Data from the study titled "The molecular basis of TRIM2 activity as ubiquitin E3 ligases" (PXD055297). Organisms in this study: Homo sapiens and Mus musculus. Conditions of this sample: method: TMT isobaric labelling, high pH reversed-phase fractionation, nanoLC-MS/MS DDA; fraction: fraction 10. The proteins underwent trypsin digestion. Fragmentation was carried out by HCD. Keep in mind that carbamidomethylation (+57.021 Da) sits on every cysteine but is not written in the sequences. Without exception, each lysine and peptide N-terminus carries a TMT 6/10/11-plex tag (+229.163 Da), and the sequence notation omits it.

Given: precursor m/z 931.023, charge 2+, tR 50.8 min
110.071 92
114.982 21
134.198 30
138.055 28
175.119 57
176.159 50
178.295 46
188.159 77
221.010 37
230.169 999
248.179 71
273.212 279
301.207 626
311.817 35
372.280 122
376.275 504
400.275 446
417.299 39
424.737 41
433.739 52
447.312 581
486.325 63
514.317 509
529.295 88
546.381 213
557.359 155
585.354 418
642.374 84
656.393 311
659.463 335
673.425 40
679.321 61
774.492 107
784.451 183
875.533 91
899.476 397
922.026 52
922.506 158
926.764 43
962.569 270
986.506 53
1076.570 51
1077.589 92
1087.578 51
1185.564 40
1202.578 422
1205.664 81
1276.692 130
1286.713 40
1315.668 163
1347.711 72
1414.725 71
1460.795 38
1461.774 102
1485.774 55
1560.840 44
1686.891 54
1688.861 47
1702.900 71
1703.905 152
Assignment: AVNAAQDSTDLVAK
Confidence: 99%
Elemental formula: C74[13C]8H139N19[15N]2O27; Backbone bonds with an ion: 13 of 13; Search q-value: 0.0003; Residues the ladder does not order: none
Explained peaks: whole tag at 230.169, a1 at 273.212, b1 at 301.207, a2 at 372.280, y1 at 376.275, b2 at 400.275, y2 at 447.312, a3 at 486.325, b3 at 514.317, y3 at 546.381, a4 at 557.359, b4 at 585.354, b5 at 656.393, y4 at 659.463, y5 at 774.492, b6 at 784.451, y6 at 875.533, b7 at 899.476, prec-H2O(2+) at 922.026, prec-NH3(2+) at 922.506, y7 at 962.569, b8 at 986.506, y8 at 1077.589, b10-NH3 at 1185.564, b10 at 1202.578, y9 at 1205.664, y10 at 1276.692, b11 at 1315.668, b12 at 1414.725, y12 at 1461.774, b13 at 1485.774, y13 at 1560.840